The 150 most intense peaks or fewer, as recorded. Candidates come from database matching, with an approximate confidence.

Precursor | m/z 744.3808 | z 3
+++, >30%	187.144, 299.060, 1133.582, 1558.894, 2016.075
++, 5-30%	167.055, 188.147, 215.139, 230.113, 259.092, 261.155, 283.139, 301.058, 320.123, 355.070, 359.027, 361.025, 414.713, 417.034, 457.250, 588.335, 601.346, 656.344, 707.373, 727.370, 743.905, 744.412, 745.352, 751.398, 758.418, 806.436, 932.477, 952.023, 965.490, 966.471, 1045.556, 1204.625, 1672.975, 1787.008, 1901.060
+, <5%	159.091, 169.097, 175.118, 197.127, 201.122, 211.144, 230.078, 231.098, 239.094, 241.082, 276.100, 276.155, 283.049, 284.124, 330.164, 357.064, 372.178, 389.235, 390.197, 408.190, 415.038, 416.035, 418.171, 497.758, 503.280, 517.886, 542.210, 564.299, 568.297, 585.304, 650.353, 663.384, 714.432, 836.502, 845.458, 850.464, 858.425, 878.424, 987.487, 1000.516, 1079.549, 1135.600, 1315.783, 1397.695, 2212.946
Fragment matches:
- a2, 231.098
- b2-18, 241.082
- b2, 259.092
- y2, 276.155
- b3, 372.178
- y3, 389.235
- b5-18, 564.299
- y5, 588.335
- y6, 751.398
- y7, 850.464
- y8, 965.490
- y10, 1133.582
- y11, 1204.625
Likeliest peptide: EEIPLVM(ox)QAAPADVYAQIEK
Estimated probability: 0.99
Modified residues: oxidation on M7
Molecular formula: C99H159N23O33S
Calculated mass: 2230.1191 Da
Precursor mass error: +0.6 ppm
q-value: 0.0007
Protein's organism: Flavobacterium johnsoniae
Residues whose order the peaks leave open: P4-A9, P11-A12, A16-Q17, E19-K20

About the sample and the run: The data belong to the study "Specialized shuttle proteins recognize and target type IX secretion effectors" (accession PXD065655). Source species: Flavobacterium johnsoniae. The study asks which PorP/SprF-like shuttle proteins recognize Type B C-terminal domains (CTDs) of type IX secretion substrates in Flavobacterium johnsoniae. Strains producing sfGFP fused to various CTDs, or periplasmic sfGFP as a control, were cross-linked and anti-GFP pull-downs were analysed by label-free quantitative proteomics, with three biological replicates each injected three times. Conditions of this sample: strain: CJ1827 (streptomycin-resistant derivative of ATCC 17061); material: cell lysate; medium: Casitone Yeast Extract (CYE); extract: anti-GFP co-immunoprecipitation after DSSO cross-linking. Digest: trypsin. Spectra were acquired on Q Exactive Plus. Where isotope peaks gave a fragment's charge, it was converted to its singly charged m/z.